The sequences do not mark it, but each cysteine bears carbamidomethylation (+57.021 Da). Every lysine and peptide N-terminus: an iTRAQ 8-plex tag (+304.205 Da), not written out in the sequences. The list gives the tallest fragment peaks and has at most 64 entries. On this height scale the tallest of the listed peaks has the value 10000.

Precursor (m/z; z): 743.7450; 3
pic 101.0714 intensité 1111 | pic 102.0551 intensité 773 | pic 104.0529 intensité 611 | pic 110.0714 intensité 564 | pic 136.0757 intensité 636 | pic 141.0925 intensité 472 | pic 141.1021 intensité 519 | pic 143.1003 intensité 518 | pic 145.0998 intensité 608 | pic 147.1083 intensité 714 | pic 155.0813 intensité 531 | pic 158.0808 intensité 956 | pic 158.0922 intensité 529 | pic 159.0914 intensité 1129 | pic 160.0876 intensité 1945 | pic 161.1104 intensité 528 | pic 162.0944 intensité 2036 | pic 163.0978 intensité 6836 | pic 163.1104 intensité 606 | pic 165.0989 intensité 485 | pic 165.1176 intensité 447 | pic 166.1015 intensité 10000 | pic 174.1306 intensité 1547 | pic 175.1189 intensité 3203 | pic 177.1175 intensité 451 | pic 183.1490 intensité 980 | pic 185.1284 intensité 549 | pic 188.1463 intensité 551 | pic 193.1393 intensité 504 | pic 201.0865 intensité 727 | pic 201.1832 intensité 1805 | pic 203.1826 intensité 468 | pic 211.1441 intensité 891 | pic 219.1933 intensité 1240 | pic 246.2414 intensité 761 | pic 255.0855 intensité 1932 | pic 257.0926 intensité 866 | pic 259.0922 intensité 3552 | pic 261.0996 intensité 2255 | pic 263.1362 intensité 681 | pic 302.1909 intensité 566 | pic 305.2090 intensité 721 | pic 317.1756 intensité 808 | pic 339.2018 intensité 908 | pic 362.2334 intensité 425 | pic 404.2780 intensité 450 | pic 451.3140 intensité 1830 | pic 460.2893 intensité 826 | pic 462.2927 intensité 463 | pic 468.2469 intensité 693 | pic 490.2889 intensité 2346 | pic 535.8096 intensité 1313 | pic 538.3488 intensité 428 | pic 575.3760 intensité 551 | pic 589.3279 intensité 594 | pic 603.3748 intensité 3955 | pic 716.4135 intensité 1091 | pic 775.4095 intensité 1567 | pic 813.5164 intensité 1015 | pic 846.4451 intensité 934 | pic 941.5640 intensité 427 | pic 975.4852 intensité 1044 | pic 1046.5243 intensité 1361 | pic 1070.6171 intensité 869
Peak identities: [(101.0714, "immonium Q"), (102.0551, "immonium E"), (158.0922, "y1-NH3+"), (159.0914, "immonium W"), (175.1189, "y1+"), (339.2018, "QLP internal"), (362.2334, "b1+"), (460.2893, "y4+"), (462.2927, "a2+"), (468.2469, "PLQE internal"), (490.2889, "b2+"), (575.3760, "a3+"), (589.3279, "y5+"), (603.3748, "b3+"), (775.4095, "y6+"), (813.5164, "b5+"), (846.4451, "y7+"), (941.5640, "b6+"), (975.4852, "y8+"), (1046.5243, "y9+"), (1070.6171, "b7+")]
Best candidate: GQLPLQELAEAWETAIR - 99%
Elemental formula: C93[13C]7H161N26[15N]O30; Monoisotopic mass: 2228.2108 Da; Precursor mass error: +1.1 ppm; Matched intensity: 31%; Bonds covered: 13 of 16; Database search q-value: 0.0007; Protein match: CSD domain-containing protein (PCOR1329_LOCUS68404, A0ABN9WL59); Location: 739-755

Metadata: Source organism: Prorocentrum donghaiense. The study asks how temperature changes the proteome of the marine dinoflagellate Prorocentrum donghaiense. Cultures were acclimated semi-continuously at 19, 22, 25 and 28 °C, and two biological replicates per temperature were combined in one iTRAQ 8-plex set that was fractionated before LC-MS/MS. Sample details: material: cells; medium: K medium in filtered seawater (30 psu); itraq mix: 19, 22, 25 and 28 °C, two biological replicates each. Digestion: trypsin. Tandem mass spectra were obtained on Q Exactive by means of HCD fragmentation.